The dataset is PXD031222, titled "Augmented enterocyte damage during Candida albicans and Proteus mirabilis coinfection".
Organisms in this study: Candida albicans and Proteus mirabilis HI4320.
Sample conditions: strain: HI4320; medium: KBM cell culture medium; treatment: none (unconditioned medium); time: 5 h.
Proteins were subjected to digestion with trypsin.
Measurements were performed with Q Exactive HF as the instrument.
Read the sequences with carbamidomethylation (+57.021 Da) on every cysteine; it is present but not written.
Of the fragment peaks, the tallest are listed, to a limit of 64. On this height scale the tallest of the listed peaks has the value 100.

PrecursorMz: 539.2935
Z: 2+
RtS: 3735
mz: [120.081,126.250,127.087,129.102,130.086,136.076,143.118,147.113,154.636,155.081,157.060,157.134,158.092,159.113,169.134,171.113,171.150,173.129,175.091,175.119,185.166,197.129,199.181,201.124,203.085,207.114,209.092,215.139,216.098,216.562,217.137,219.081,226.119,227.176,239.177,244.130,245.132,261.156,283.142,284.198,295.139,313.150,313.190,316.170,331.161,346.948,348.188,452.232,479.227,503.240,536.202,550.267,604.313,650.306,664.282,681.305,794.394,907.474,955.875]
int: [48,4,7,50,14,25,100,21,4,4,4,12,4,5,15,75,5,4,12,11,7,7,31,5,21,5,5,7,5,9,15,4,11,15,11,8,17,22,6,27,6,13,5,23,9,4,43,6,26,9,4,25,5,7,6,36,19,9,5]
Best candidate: AVILMAMSNK
Certainty: 0.99
Modifications: none
Chemical formula: C46H84N12O13S2
Theoretical neutral mass: 1076.5722 Da
Bond coverage: 8 of 9
Source protein: Glutamine-dependent NAD(+) synthetase (nadE, B4EZV9)
Position in protein: 374-383
Taxon: Proteus mirabilis
Neutral mass: 1076.572 Da
Order not shown by the fragments: A1-V2
Identified fragments: 143.12: a2+ | 171.11: b2+ | 129.10: y1-H2O+ | 348.19: y3+ | 681.31: y6+ | 199.18: int. IL-CO | 284.20: b3+ | 479.23: y4+ | 550.27: y5+ | 316.17: int. LMA | 261.16: y2+ | 203.09: int. MA | 147.11: y1+ | 794.39: y7+ | 245.13: int. LM | 217.14: int. LM-CO | 227.18: int. IL | 130.09: y1-NH3+ | 175.09: int. MA-CO | 907.47: y8+ | 331.16: y3-NH3+ | 244.13: y2-NH3+ | 664.28: y6-NH3+ | 219.08: int. MS